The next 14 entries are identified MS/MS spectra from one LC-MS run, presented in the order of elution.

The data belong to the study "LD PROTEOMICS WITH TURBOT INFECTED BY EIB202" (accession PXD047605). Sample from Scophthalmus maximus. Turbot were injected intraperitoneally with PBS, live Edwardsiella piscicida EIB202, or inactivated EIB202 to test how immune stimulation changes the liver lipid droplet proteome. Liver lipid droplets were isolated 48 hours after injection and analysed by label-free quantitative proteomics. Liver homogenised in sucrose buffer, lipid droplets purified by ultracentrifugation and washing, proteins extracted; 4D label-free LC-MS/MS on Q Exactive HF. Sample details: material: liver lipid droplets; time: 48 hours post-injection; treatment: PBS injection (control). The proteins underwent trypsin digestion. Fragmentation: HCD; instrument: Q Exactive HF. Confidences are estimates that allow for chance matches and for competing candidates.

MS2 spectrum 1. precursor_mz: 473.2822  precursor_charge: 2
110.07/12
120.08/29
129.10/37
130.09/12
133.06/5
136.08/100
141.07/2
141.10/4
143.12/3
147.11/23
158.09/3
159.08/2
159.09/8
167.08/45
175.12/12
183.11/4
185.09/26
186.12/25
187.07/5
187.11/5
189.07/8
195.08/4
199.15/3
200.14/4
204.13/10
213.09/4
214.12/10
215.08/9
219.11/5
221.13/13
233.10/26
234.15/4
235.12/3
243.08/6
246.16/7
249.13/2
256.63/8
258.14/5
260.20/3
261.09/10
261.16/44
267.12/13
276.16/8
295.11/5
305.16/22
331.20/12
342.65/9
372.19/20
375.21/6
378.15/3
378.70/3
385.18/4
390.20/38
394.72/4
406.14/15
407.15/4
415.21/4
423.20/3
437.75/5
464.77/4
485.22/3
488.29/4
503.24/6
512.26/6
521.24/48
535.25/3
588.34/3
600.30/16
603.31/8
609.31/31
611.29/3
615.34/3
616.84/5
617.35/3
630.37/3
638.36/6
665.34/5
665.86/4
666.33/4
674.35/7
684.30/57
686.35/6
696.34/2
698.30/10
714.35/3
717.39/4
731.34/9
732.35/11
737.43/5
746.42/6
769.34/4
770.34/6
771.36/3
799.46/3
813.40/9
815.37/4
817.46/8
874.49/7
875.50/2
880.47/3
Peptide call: KAC(+57.02)AIAALK, 90%
PTMs: carbamidomethylation on C3
Monoisotopic mass: 944.5477 Da
Precursor error: +2.2 ppm
Order not shown by the fragments: C3-A6
Annotated peaks:
147.11 → y1
260.20 → y2
746.42 → y7
817.46 → y8
200.14 → b2
615.34 → b6
799.46 → b8
129.10 → y1-H2O
130.09 → y1-NH3
183.11 → b2-NH3
464.77 → prec-NH3^2+
Looks chimeric with: EMYMEGGK (2+, m/z 472.70): y2 204.13, b2 261.09, y3 261.16, y4 390.20, y5 521.24, y6 684.30

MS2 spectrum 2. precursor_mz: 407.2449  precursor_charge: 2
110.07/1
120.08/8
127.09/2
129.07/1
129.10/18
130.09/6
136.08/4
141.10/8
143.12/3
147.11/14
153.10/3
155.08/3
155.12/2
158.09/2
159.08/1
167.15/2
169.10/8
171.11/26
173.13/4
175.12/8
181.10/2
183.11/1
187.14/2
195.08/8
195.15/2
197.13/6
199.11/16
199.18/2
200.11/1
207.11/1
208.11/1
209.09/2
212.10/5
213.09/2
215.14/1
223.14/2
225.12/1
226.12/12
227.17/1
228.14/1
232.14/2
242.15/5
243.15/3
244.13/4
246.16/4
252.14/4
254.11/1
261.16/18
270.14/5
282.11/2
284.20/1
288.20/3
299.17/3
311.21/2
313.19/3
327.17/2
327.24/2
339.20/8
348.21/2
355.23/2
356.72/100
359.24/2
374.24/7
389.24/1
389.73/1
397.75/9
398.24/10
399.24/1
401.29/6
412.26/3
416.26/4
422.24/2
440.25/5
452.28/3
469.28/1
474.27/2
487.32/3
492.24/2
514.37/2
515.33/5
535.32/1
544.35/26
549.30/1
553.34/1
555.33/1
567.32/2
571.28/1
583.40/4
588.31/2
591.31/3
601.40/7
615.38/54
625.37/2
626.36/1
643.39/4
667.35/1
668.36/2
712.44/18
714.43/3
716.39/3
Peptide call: TPAGLINK, 99%
PTMs: none
Monoisotopic mass: 812.4756 Da
Precursor error: -0.4 ppm
Order not shown by the fragments: none
Annotated peaks:
147.11 → y1
261.16 → y2
374.24 → y3
487.32 → y4
544.35 → y5
615.38 → y6
712.44 → y7
356.72 → y7^2+
199.11 → b2
270.14 → b3
327.17 → b4
440.25 → b5
553.34 → b6
129.10 → y1-H2O
130.09 → y1-NH3
243.15 → y2-H2O
244.13 → y2-NH3
348.21 → y7-NH3^2+
181.10 → b2-H2O
252.14 → b3-H2O
422.24 → b5-H2O
171.11 → a2
242.15 → a3
299.17 → a4
412.26 → a5
129.07 → int(AG)
141.10 → int(PA-CO)
169.10 → int(PA)
199.18 → int(LI-CO)
226.12 → int(PAG)
227.17 → int(LI)
228.14 → int(IN)
284.20 → int(GLI)
339.20 → int(PAGL)
355.23 → int(AGLI)
452.28 → int(PAGLI)
200.11 → b2 M+1

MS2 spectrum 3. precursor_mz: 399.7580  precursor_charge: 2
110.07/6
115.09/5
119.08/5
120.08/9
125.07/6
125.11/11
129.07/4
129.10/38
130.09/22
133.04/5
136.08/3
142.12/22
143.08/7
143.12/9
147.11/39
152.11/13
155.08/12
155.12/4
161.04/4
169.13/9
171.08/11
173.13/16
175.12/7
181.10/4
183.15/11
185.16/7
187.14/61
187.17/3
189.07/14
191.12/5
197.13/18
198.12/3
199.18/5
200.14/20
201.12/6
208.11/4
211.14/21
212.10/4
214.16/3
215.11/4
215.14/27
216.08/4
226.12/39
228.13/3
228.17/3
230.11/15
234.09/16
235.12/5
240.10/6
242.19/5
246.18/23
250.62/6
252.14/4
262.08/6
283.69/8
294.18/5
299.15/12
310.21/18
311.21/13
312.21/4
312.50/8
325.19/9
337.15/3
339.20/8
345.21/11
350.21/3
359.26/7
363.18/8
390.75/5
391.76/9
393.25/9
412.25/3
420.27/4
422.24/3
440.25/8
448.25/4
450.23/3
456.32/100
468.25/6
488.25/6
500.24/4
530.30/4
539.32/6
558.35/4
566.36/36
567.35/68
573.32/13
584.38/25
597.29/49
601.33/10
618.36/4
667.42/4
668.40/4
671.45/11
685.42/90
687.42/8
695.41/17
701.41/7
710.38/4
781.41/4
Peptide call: LTQPLVK, 99%
PTMs: none
Monoisotopic mass: 797.5011 Da
Precursor error: +0.4 ppm
Order not shown by the fragments: none
Annotated peaks:
147.11 → y1
246.18 → y2
359.26 → y3
456.32 → y4
584.38 → y5
685.42 → y6
215.14 → b2
440.25 → b4
129.10 → y1-H2O
130.09 → y1-NH3
228.17 → y2-H2O
567.35 → y5-NH3
667.42 → y6-H2O
668.40 → y6-NH3
197.13 → b2-H2O
325.19 → b3-H2O
422.24 → b4-H2O
187.14 → a2
412.25 → a4
390.75 → prec-H2O^2+
183.15 → int(PL-CO)
198.12 → int(QP-CO)
211.14 → int(PL)
212.10 → int(TQ-H2O)
226.12 → int(QP)
230.11 → int(TQ)
310.21 → int(PLV)
339.20 → int(QPL)

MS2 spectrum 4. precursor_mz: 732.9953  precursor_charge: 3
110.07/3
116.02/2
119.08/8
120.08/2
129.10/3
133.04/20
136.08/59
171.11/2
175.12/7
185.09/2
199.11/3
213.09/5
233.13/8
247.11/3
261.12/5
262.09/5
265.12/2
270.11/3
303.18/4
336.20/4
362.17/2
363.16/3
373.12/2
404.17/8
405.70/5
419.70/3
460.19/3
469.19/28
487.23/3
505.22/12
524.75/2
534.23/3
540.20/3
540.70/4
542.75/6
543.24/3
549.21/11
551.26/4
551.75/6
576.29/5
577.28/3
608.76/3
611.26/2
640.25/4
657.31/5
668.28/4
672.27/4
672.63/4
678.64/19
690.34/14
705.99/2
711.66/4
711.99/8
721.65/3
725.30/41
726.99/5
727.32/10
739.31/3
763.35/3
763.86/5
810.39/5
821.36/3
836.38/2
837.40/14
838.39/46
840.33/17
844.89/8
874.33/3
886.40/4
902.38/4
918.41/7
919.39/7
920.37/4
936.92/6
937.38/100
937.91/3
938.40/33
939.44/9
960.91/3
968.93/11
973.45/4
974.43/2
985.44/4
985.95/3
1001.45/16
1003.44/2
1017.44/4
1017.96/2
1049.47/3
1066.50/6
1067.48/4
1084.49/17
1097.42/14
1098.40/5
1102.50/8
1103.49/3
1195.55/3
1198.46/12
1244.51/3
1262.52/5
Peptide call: YPTM(+15.99)YSDKEQTFNC(+57.02)IQR, 99%
PTMs: oxidation on M4 and carbamidomethylation on C14
Monoisotopic mass: 2195.9616 Da
Precursor error: +1.1 ppm
Order not shown by the fragments: S6-D7, Q10-T11, C14-I15
Annotated peaks:
175.12 → y1
303.18 → y2
576.29 → y4
690.34 → y5
837.40 → y6
1066.50 → y8
1195.55 → y9
763.35 → y12^2+
844.89 → y13^2+
918.41 → y14^2+
968.93 → y15^2+
1017.44 → y16^2+
678.64 → y16^3+
261.12 → b2
362.17 → b3
672.27 → b5
874.33 → b7
1049.47 → y8-NH3
524.75 → y8-H2O^2+
836.38 → y13-NH3^2+
233.13 → a2
711.66 → prec-CH4SO^3+
726.99 → prec-H2O^3+
727.32 → prec-NH3^3+
120.08 → imm. F
133.04 → imm. C(cam)
136.08 → imm. Y
711.99 → prec-CH4SO^3+ M+1
763.86 → y12^2+ M+1

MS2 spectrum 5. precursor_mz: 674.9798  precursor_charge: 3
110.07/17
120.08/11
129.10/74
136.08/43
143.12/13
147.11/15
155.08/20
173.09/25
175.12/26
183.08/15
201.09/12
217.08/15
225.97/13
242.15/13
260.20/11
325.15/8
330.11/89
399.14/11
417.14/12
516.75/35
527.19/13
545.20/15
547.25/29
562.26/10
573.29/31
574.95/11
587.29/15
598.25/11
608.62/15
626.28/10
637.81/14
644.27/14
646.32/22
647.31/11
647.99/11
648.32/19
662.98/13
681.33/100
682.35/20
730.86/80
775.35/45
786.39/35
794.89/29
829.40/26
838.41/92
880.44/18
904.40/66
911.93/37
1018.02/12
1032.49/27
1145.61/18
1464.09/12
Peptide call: EAM(+15.99)SQVSELKEEVENER, 99%
PTMs: oxidation on M3
Monoisotopic mass: 2021.9212 Da
Precursor error: -1.8 ppm
Order not shown by the fragments: E1-A2, E14-E16
Annotated peaks:
175.12 → y1
547.25 → y4
646.32 → y5
775.35 → y6
904.40 → y7
1032.49 → y8
516.75 → y8^2+
573.29 → y9^2+
637.81 → y10^2+
681.33 → y11^2+
730.86 → y12^2+
794.89 → y13^2+
838.41 → y14^2+
911.93 → y15^2+
201.09 → b2
786.39 → y13-NH3^2+
829.40 → y14-H2O^2+
183.08 → b2-H2O
330.11 → b3-H2O
417.14 → b4-H2O
545.20 → b5-H2O
644.27 → b6-H2O
173.09 → a2
217.08 → int(SE)

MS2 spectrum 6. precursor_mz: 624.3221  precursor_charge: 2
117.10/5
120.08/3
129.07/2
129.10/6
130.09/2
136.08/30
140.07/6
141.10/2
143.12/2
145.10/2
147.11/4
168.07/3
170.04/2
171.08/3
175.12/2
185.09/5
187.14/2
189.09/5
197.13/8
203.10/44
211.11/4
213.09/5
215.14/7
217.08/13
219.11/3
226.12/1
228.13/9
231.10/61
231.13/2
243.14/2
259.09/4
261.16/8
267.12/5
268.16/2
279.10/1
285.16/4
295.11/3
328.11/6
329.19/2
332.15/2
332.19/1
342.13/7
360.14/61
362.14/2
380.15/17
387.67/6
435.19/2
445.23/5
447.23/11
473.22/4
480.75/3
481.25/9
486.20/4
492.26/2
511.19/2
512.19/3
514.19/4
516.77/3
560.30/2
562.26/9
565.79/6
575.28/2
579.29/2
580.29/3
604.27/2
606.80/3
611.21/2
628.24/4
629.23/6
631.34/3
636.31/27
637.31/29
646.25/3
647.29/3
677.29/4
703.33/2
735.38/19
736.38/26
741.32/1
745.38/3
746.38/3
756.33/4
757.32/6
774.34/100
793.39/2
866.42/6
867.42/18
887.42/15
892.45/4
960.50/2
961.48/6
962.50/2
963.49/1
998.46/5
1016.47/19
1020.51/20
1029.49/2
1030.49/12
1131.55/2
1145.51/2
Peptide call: VQGAFNALGGADK, 90%
PTMs: none
Monoisotopic mass: 1246.6306 Da
Precursor error: -0.8 ppm
Order not shown by the fragments: V1-Q2, L8-D12
Annotated peaks:
147.11 → y1
560.30 → y6
631.34 → y7
745.38 → y8
892.45 → y9
963.49 → y10
1020.51 → y11
228.13 → b2
285.16 → b3
129.10 → y1-H2O
130.09 → y1-NH3
1131.55 → y12-NH3
565.79 → y12-H2O^2+
211.11 → b2-NH3
120.08 → imm. F
Looks chimeric with: TEEIPDDWNK (2+, m/z 623.78): b2 231.10, y2 261.16, b3 360.14, y3 447.23, b4 473.22, y4 562.26, y5 677.29, y6 774.34, y7 887.42, y8 1016.47, y9 1145.51

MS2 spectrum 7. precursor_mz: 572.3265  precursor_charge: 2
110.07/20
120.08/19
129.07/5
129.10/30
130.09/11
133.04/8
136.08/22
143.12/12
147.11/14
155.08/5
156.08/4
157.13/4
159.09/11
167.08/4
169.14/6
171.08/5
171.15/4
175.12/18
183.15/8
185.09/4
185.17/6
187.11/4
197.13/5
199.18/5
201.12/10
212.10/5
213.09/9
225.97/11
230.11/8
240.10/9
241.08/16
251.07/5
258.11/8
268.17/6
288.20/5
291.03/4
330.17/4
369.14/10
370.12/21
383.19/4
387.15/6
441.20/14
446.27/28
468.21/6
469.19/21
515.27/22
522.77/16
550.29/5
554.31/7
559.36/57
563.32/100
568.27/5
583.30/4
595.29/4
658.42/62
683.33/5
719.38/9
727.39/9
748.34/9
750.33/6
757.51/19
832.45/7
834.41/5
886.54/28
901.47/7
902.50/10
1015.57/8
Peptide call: QEEVVLSALR, 90%
PTMs: none
Monoisotopic mass: 1142.6295 Da
Precursor error: +7.8 ppm
Order not shown by the fragments: S7-A8
Annotated peaks:
175.12 → y1
288.20 → y2
446.27 → y4
559.36 → y5
658.42 → y6
757.51 → y7
886.54 → y8
1015.57 → y9
258.11 → b2
387.15 → b3
240.10 → b2-H2O
241.08 → b2-NH3
369.14 → b3-H2O
370.12 → b3-NH3
468.21 → b4-H2O
469.19 → b4-NH3
568.27 → b5-NH3
230.11 → a2
563.32 → prec-H2O^2+
201.12 → int(LS)

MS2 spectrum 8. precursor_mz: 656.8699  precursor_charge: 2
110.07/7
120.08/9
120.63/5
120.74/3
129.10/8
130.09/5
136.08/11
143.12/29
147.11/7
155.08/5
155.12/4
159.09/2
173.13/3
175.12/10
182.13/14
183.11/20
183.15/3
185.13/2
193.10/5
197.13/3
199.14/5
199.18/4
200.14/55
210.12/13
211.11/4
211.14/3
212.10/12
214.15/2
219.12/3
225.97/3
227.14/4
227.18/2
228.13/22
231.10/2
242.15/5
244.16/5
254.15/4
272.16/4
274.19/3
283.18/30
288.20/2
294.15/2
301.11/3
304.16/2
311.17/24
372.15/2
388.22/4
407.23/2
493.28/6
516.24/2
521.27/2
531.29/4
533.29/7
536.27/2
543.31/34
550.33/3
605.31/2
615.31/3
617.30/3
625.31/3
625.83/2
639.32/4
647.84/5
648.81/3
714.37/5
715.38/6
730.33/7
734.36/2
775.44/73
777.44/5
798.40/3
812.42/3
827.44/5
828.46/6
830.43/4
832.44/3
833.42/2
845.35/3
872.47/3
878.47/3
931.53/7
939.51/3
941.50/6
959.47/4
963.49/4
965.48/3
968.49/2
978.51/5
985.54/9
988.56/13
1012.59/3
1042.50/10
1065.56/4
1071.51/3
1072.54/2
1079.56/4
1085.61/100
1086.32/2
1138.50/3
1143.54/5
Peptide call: QVPGGVPQYVLR, 99%
PTMs: none
Monoisotopic mass: 1311.7299 Da
Precursor error: -3.6 ppm
Order not shown by the fragments: Q1-V2, G5-V6, P7-Q8, Y9-V10
Annotated peaks:
175.12 → y1
288.20 → y2
550.33 → y4
775.44 → y6
388.22 → y6^2+
931.53 → y8
988.56 → y9
1085.61 → y10
543.31 → y10^2+
228.13 → b2
210.12 → b2-H2O
211.11 → b2-NH3
521.27 → b6-NH3
200.14 → a2
155.08 → int(PG)
197.13 → int(VP)
212.10 → int(PGG)
254.15 → int(VPG)
311.17 → int(VPGG)
136.08 → imm. Y

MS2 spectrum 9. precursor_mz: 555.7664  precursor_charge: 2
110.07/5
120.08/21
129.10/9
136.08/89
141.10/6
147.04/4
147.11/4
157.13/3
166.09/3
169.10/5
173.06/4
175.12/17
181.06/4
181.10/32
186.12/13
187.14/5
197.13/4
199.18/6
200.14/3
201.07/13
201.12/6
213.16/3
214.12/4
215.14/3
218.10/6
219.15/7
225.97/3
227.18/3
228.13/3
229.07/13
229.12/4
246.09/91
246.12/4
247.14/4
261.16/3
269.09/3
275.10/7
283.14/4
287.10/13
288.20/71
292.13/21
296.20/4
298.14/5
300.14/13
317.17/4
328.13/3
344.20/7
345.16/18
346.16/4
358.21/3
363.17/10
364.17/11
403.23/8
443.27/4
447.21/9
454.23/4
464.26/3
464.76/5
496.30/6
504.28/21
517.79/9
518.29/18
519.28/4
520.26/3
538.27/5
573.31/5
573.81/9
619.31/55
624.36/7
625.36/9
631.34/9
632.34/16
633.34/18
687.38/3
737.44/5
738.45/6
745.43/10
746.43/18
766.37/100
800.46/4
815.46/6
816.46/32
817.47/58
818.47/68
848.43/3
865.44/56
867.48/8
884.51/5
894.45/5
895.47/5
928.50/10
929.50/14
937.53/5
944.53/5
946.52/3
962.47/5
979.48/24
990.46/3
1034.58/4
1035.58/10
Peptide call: MNVFDTDLR, 99%
PTMs: none
Monoisotopic mass: 1109.5175 Da
Precursor error: +0.6 ppm
Order not shown by the fragments: none
Annotated peaks:
175.12 → y1
288.20 → y2
403.23 → y3
504.28 → y4
619.31 → y5
766.37 → y6
865.44 → y7
979.48 → y8
246.09 → b2
345.16 → b3
962.47 → y8-NH3
229.07 → b2-NH3
328.13 → b3-NH3
218.10 → a2
317.17 → a3
120.08 → imm. F

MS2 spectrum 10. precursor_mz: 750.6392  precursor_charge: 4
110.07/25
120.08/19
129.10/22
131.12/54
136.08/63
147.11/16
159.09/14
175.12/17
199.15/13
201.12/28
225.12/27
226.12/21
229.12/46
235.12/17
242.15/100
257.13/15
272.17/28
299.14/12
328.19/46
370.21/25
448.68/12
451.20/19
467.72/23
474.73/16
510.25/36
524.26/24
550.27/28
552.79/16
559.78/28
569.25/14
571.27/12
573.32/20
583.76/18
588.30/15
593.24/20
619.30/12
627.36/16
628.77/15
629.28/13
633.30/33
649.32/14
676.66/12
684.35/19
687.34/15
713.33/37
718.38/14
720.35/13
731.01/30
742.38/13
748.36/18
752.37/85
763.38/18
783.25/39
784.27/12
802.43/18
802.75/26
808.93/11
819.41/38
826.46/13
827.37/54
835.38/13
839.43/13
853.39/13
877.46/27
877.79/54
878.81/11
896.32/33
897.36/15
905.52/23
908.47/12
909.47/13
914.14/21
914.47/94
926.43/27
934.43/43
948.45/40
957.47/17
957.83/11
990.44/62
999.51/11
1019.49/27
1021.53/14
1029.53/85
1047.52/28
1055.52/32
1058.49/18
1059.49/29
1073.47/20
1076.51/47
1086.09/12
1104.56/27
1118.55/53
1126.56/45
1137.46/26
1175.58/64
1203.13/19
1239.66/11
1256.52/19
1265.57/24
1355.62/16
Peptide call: LQQPQPHIPGIEGIDHLAGGDAQQQVPR, 90%
PTMs: none
Monoisotopic mass: 2998.5373 Da
Precursor error: -3.2 ppm
Order not shown by the fragments: L1-Q2, P4-Q5, P6-I8, P9-H16, G19-D21, A22-Q23, Q24-V26
Annotated peaks:
175.12 → y1
272.17 → y2
627.36 → y5
826.46 → y7
1055.52 → y10
1126.56 → y11
1239.66 → y12
1029.53 → y20^2+
1203.13 → y23^2+
802.43 → y23^3+
877.46 → y25^3+
242.15 → b2
370.21 → b3
225.12 → b2-NH3
1021.53 → b20-NH3^2+
110.07 → imm. H
877.79 → y25^3+ M+1

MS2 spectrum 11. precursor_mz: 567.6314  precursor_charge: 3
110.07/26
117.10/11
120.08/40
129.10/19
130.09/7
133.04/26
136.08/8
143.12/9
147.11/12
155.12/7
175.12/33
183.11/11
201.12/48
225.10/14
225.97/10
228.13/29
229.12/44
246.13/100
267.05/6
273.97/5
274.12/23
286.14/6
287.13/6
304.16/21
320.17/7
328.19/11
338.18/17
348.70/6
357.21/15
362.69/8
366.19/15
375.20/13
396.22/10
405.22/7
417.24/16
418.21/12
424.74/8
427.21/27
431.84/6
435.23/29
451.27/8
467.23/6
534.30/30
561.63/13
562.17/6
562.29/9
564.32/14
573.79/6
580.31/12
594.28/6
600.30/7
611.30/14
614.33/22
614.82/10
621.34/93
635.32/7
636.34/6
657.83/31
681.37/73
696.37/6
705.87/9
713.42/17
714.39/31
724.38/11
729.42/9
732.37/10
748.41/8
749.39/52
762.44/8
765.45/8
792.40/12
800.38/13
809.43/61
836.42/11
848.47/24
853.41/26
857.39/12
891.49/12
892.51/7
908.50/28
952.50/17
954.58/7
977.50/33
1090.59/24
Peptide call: C(+57.02)LISHLEVQGFIER, 99%
PTMs: carbamidomethylation on C1
Monoisotopic mass: 1699.8716 Da
Precursor error: +0.5 ppm
Order not shown by the fragments: C1-L2
Annotated peaks:
175.12 → y1
304.16 → y2
417.24 → y3
564.32 → y4
621.34 → y5
749.39 → y6
375.20 → y6^2+
848.47 → y7
424.74 → y7^2+
977.50 → y8
1090.59 → y9
614.33 → y10^2+
657.83 → y11^2+
714.39 → y12^2+
274.12 → b2
611.30 → b5
724.38 → b6
362.69 → b6^2+
853.41 → b7
427.21 → b7^2+
952.50 → b8
287.13 → y2-NH3
732.37 → y6-NH3
366.19 → y6-H2O^2+
705.87 → y12-NH3^2+
418.21 → b7-H2O^2+
133.04 → a1
246.13 → a2
561.63 → prec-H2O^3+
183.11 → int(IS-H2O)
201.12 → int(IS)
225.10 → int(SH)
228.13 → int(VQ)
229.12 → int(EV)
320.17 → int(ISH-H2O)
338.18 → int(ISH)
451.27 → int(LISH)
110.07 → imm. H
120.08 → imm. F

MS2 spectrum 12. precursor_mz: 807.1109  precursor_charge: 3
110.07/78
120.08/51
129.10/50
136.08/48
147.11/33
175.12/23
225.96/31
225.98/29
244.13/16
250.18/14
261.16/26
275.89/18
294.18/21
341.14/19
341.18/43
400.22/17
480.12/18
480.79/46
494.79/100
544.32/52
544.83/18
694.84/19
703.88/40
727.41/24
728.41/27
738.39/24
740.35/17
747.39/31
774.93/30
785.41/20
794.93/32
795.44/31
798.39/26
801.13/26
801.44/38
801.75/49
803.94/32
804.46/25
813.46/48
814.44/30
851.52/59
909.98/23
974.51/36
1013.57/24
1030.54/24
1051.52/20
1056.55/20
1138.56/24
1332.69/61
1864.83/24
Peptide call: GVRPLSLAGHVGFDSLPDQLVNK, 90%
PTMs: none
Monoisotopic mass: 2418.3019 Da
Precursor error: +3.7 ppm
Order not shown by the fragments: G1-G9, G12-D14, P17-D18, Q19-L20
Annotated peaks:
147.11 → y1
261.16 → y2
813.46 → y7
1013.57 → y9
1332.69 → y12
851.52 → b9
494.79 → b10^2+
544.32 → b11^2+
703.88 → b14^2+
747.39 → b15^2+
803.94 → b16^2+
909.98 → b18^2+
1030.54 → b20^2+
244.13 → y2-NH3
795.44 → y7-H2O
738.39 → b15-H2O^2+
794.93 → b16-H2O^2+
129.10 → a2
801.44 → prec-NH3^3+
110.07 → imm. H
120.08 → imm. F

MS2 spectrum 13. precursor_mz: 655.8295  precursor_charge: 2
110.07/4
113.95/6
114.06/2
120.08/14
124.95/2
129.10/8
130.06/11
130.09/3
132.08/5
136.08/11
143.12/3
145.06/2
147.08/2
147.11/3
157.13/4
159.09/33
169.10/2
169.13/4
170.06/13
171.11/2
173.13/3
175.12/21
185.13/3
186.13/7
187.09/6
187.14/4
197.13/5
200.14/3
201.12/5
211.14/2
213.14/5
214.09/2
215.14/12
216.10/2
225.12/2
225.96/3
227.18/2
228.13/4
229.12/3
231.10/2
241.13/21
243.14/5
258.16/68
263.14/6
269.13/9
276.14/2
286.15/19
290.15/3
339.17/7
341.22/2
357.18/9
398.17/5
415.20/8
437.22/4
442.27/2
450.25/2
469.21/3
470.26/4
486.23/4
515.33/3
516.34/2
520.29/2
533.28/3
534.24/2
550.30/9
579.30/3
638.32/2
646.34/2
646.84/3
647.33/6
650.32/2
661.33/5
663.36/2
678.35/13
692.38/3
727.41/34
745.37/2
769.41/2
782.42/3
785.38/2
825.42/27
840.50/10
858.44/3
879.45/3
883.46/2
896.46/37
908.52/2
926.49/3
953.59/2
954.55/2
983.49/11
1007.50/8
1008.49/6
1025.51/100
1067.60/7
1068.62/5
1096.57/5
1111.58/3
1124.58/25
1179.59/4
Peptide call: WVEAFQLFDR, 99%
PTMs: none
Monoisotopic mass: 1309.6455 Da
Precursor error: -0.8 ppm
Order not shown by the fragments: none
Annotated peaks:
175.12 → y1
290.15 → y2
437.22 → y3
550.30 → y4
678.35 → y5
825.42 → y6
896.46 → y7
1025.51 → y8
1124.58 → y9
286.15 → b2
415.20 → b3
486.23 → b4
533.28 → y4-NH3
661.33 → y5-NH3
1007.50 → y8-H2O
1008.49 → y8-NH3
258.16 → a2
201.12 → int(VE-CO)
229.12 → int(VE)
276.14 → int(FQ)
120.08 → imm. F
159.09 → imm. W
Looks chimeric with: EINLLPDNLLR (2+, m/z 655.38): b2 243.14, b3 357.18, b4 470.26, y4 515.33, y6 727.41, y7 840.50

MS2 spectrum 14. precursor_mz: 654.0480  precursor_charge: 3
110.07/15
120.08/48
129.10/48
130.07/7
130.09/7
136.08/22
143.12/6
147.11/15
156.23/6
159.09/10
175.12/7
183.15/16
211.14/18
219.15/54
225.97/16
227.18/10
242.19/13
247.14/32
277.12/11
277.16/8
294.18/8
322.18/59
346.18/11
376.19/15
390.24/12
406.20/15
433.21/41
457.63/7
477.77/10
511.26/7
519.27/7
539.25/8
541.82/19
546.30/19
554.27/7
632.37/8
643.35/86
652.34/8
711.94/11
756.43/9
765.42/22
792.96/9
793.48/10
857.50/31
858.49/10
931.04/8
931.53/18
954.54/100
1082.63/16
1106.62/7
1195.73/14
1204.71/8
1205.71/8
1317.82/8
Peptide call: VFEYLILKPTIPLSGGGR, 99%
PTMs: none
Monoisotopic mass: 1959.1193 Da
Precursor error: +1.4 ppm
Order not shown by the fragments: P9-T10
Annotated peaks:
175.12 → y1
346.18 → y4
433.21 → y5
546.30 → y6
643.35 → y7
322.18 → y7^2+
756.43 → y8
954.54 → y10
477.77 → y10^2+
1082.63 → y11
541.82 → y11^2+
1195.73 → y12
857.50 → y16^2+
931.04 → y17^2+
247.14 → b2
376.19 → b3
539.25 → b4
652.34 → b5
765.42 → b6
1204.71 → b10
219.15 → a2
511.26 → a4
183.15 → int(IP-CO)
211.14 → int(IP)
227.18 → int(LI)
242.19 → int(LK)
277.12 → int(FE)
277.16 → int(YL)
390.24 → int(YLI)
406.20 → int(EYL)
120.08 → imm. F
136.08 → imm. Y
1205.71 → b10 M+1